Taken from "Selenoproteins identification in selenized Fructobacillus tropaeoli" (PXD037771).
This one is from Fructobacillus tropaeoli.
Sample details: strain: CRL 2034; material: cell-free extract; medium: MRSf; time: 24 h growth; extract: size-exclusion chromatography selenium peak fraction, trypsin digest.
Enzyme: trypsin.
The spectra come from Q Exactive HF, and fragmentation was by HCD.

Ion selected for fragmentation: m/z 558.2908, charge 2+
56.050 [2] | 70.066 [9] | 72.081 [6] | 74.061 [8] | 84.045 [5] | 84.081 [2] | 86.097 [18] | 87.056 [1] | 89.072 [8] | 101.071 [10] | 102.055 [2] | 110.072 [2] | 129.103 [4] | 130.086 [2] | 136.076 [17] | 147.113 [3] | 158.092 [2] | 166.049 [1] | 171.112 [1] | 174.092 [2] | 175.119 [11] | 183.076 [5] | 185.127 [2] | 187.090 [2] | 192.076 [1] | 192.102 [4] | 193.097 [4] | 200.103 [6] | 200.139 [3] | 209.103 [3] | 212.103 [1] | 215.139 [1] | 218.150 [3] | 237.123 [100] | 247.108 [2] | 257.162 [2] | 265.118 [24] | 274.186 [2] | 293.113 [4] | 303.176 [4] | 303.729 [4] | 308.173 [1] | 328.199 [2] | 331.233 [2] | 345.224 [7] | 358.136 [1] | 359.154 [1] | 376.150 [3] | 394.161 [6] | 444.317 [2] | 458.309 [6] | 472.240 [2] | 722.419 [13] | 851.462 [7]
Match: TYEYTIAVR
Estimated confidence: 0.99
Could also be: none
Modified residues: none; Elemental formula: C51H78N12O16; Calculated mass: 1114.5659 Da; Bonds covered: 6 of 8; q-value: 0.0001; Source protein: GMP synthase [glutamine-hydrolyzing] (guaA, A0ABN9YSB5); Protein's organism: Fructobacillus tropaeoli; Observed mass: 1114.567 Da
Annotation: y1 at 175.119, y2 at 274.186, y3 at 345.224, y4 at 458.309, y6 at 722.419, y7 at 851.462, b2 at 265.118, b3 at 394.161, y1-NH3 at 158.092, y2-NH3 at 257.162, y3-NH3 at 328.199, b2-H2O at 247.108, b3-H2O at 376.150, a1 at 74.061, a2 at 237.123, int AV at 171.112, int IA at 185.127, int TI at 215.139, int YE at 293.113, imm. V at 72.081, imm. E-H2O at 84.045, imm. L/I at 86.097, imm. E at 102.055, imm. Y at 136.076